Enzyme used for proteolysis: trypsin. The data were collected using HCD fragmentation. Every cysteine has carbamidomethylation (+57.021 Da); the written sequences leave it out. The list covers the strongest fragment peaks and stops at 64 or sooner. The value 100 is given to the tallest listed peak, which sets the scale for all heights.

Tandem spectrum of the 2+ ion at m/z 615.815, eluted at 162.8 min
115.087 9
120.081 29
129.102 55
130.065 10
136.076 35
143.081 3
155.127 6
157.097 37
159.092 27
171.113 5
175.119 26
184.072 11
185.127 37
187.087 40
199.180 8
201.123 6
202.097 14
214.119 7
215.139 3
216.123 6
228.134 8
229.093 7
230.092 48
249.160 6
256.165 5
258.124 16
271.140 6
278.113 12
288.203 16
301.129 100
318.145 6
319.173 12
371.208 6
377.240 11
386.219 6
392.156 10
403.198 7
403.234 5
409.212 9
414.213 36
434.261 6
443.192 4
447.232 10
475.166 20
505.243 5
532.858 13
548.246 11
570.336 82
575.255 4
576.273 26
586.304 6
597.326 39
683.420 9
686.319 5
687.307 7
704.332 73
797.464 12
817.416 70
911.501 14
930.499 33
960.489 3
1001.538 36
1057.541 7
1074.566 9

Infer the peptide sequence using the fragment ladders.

The precursor sits at m/z 615.815 with charge 2+, so the neutral mass is 1229.615 Da.

y series | from C-terminus | start H2O + H+ (19.018):
y1 175.119: +156.101 = R
y3 319.173: +144.054 = a gap that may be G + S (this step gives no order)
y4 447.232: +128.059 = Q
y5 576.273: +129.041 = E
y6 704.332: +128.059 = Q
y7 817.416: +113.084 = L/I
y8 930.499: +113.083 = L/I
y9 1001.538: +71.039 = A
Last y -> MH+ (whole peptide): 229.08 = a gap that may be D + N (this step gives no order)

b series, reading in from the N-terminus, initial value a proton (1.007):
b? 230.092: +229.085 = a gap that may be D + N (this step gives no order)
b? 301.129: +71.037 = A
b? 414.213: +113.084 = L/I

Combined: <gap 229.085>ALLQEQ<gap 144.054>R. These steps give only the mass of each gap. Read L as L or I.

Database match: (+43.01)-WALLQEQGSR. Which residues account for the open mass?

229.085 = (+43.01)-W (calculated 229.085)
144.054 = GS (calculated 144.053)
Whole peptide: calculated 1229.615 Da, measured 1229.615.

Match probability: 99%
Annotation: {"immonium W": 159.09, "y1": 175.12, "internal AL": 185.13, "a1": 202.10, "b1": 230.09, "b2": 301.13, "y3": 319.17, "a3": 386.22, "y7^2": 409.21, "b3": 414.21, "internal QEQG": 443.19, "y4": 447.23, "y5": 576.27, "y6-H2O": 686.32, "y6-NH3": 687.31, "y6": 704.33, "y7": 817.42, "y8": 930.50, "y9": 1001.54}